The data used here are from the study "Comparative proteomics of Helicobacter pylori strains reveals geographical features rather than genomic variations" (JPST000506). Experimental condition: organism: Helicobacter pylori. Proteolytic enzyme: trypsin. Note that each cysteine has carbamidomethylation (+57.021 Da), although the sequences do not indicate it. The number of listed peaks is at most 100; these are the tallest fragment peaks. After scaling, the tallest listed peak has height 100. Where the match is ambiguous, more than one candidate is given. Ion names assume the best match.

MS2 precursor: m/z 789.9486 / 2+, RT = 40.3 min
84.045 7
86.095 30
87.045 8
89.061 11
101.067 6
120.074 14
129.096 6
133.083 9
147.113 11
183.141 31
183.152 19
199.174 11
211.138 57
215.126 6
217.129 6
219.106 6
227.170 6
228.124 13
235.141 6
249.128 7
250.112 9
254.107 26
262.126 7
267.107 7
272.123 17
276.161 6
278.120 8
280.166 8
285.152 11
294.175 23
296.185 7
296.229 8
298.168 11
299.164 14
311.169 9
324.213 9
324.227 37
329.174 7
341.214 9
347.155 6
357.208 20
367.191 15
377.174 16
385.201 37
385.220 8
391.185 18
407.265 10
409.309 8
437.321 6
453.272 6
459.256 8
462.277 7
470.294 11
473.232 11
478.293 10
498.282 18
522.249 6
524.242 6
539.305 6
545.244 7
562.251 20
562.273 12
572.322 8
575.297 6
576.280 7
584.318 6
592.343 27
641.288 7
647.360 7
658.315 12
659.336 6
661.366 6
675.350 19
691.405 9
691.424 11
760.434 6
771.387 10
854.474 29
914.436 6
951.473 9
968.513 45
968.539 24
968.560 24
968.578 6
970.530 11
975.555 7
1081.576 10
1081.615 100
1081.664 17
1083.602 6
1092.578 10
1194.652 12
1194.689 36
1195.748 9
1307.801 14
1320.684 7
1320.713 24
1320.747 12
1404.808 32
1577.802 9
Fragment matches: y1 +K 147.113, y2 +F 294.175, y3 +I 407.265, y4 +A 478.293, y5 +N 592.343, y6 +V 691.405, y7 +Y 854.474, y8 +N 968.513, y9 +I 1081.615, y10 +I 1194.689, y12 +PL 1404.808, b3 +SSP 272.123, b4 +L 385.201, b5 +I 498.282, y8-17 951.473, b4-18 367.191, b9-17 970.530, b10-18 1083.602, a5 470.294, int VNA 285.152, int PLI 324.227, int IIN 341.214, immonium L/I 86.095
Match: SSPLIINYVNAIFK (confident)
Molecular formula: C75H119N17O20
Monoisotopic mass: 1577.8817 Da
Precursor error: +0.6 ppm
Explained intensity: 39%
Protein: DNA 3'-5' helicase (A0A6F8EMZ7)
Protein's organism: Helicobacter pylori
Order not fixed by the main ion series: none